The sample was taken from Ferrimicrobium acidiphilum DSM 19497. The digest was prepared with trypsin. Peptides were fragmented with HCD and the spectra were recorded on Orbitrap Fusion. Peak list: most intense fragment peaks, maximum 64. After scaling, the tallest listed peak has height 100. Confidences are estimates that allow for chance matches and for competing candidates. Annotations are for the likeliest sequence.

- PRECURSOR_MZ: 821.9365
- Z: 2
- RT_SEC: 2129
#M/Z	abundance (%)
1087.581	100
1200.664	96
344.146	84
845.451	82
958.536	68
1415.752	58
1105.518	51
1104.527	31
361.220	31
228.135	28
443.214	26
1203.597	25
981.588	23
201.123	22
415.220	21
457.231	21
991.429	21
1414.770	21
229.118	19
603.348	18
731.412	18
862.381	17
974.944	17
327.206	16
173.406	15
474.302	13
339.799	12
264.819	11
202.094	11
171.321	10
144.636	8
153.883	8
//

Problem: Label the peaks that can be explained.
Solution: 201.123 a(2), 228.135 int LN, 229.118 b(2), 344.146 b(3), 361.220 y(3), 415.220 a(4), 443.214 b(4), 457.231 int EDVL, 474.302 y(4), 603.348 y(5), 731.412 y(6), 845.451 y(7), 958.536 y(8), 1087.581 y(9), 1200.664 y(10), 1414.770 y(12)

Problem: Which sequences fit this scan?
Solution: VEDVLELNQEISVR [almost certain]

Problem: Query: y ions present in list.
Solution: y3, y4, y5, y6, y7, y8, y9, y10 and y12.

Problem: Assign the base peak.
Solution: m/z 1087.581 is y(9): the last 9 residues (ELNQEISVR), charge 1+.